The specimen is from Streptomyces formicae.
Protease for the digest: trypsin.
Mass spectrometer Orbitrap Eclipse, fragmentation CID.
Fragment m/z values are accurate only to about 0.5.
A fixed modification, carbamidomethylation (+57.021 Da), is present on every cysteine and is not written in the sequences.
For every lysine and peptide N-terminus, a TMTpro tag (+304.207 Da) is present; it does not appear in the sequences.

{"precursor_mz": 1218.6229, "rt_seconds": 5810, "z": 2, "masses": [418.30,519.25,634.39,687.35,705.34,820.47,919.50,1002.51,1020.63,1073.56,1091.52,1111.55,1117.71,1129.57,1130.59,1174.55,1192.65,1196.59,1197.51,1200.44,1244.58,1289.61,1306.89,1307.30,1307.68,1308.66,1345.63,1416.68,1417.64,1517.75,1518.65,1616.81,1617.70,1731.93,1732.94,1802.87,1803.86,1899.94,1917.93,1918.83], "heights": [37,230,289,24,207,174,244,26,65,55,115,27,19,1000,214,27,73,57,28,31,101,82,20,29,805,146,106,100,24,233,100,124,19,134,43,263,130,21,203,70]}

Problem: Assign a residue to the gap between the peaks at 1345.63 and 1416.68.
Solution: The step is 71.05; alanine (A) has residue mass 71.04 and matches it.

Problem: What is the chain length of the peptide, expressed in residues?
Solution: Residue count: 19.

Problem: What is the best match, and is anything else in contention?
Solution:
1) ITDWVTATDPIVDADGTWR | 0.99

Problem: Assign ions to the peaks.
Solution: y(6) at 705.34, y(10) at 1129.57, y(11) at 1244.58, y(12) at 1345.63, y(13) at 1416.68, y(14) at 1517.75, y(15) at 1616.81, y(16) at 1802.87, b(1) at 418.30, b(4) at 820.47, b(6) at 1020.63, b(7) at 1091.52, b(8) at 1192.65, b(9) at 1307.68, b(13) at 1731.93, y(6)-H2O at 687.35, y(10)-H2O at 1111.55, b(6)-H2O at 1002.51, b(7)-H2O at 1073.56, b(8)-H2O at 1174.55, b(9)-H2O at 1289.61, y(4) or b(2) at 519.25, b(3) or y(5) at 634.39, b(5) or y(8) at 919.50, y(17) or b(15) at 1917.93, y(10) 13C at 1130.59, b(9) 13C at 1308.66, y(13) 13C at 1417.64, y(14) 13C at 1518.65, y(15) 13C at 1617.70, b(13) 13C at 1732.94, y(16) 13C at 1803.86